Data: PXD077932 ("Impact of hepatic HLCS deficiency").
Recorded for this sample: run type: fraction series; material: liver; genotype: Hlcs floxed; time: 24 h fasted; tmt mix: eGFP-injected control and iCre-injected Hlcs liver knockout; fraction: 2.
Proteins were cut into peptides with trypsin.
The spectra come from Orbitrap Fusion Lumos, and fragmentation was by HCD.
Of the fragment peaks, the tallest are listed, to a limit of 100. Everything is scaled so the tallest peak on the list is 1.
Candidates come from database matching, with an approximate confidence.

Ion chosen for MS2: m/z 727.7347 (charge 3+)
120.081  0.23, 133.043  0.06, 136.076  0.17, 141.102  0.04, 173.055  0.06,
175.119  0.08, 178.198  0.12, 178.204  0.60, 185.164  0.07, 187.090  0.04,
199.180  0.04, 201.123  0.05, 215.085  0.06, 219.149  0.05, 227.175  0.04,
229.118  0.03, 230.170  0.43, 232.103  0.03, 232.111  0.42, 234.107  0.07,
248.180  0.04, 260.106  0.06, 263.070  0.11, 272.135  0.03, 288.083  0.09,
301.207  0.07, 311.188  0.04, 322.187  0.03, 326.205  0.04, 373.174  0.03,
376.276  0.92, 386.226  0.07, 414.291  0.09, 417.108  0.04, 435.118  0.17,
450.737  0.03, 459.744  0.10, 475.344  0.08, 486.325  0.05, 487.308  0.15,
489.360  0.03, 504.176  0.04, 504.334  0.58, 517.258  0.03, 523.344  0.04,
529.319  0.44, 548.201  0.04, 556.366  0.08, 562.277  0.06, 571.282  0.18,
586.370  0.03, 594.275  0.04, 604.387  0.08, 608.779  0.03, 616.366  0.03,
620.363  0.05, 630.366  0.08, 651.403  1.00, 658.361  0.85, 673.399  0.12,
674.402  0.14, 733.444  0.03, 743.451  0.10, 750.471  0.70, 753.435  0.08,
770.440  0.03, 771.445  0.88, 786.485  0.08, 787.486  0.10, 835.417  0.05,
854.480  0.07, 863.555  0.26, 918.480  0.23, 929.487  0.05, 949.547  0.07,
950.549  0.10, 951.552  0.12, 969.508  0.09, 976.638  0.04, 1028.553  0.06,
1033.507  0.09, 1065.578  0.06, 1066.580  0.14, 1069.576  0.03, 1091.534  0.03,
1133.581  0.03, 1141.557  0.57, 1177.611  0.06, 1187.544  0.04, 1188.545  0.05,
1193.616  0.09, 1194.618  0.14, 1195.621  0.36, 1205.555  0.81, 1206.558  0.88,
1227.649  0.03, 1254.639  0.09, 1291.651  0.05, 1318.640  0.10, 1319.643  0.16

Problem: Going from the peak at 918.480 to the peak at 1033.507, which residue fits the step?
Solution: Here the gap is 115.027, a match for aspartate (D) with its residue mass of 115.027.

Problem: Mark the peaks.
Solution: 651.403 y3; 376.276 y1; 771.445 b5; 1206.558 b9 iso1; 658.361 b4; 1205.555 b9; 750.471 y4; 504.334 y2; 1141.557 b9-CH4SO; 529.319 b3; 230.170 whole tag; 863.555 y5; 120.081 imm F; 918.480 b6; 435.118 internal-M[+15.9949]DGD; 1319.643 b10 iso1; 487.308 y2-NH3; 263.070 internal-M[+15.9949]D; 743.451 a5; 1318.640 b10; 969.508 b7-CH4SO; 288.083 internal-DGD; 414.291 b2; 1033.507 b7; 1254.639 b10-CH4SO; 753.435 b5-H2O; 630.366 a4; 854.480 b6-CH4SO; 301.207 b1; 173.055 internal-DG; 1188.545 b9-H2O iso1; 201.123 internal-LD-CO; 486.325 y2-H2O; 199.180 internal-II-CO; 1187.544 b9-H2O; 227.175 internal-II; 976.638 y6; 326.205 y3^2; 733.444 y4-NH3; 229.118 internal-LD

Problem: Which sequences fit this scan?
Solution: [+229.1629]-ALDELM[+15.9949]DGDIIVFQK[+229.1629] (almost certain)

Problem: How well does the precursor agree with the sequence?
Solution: Expected m/z 727.7341; deviation +0.8 ppm.

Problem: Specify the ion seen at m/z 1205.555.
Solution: It is b9 at m/z 1205.555: the first 9 residues (ALDELMDGD), charge 1+.

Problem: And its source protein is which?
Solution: Ubiquitin carboxyl-terminal hydrolase 7 (Usp7, Q6A4J8), residues 757 to 771.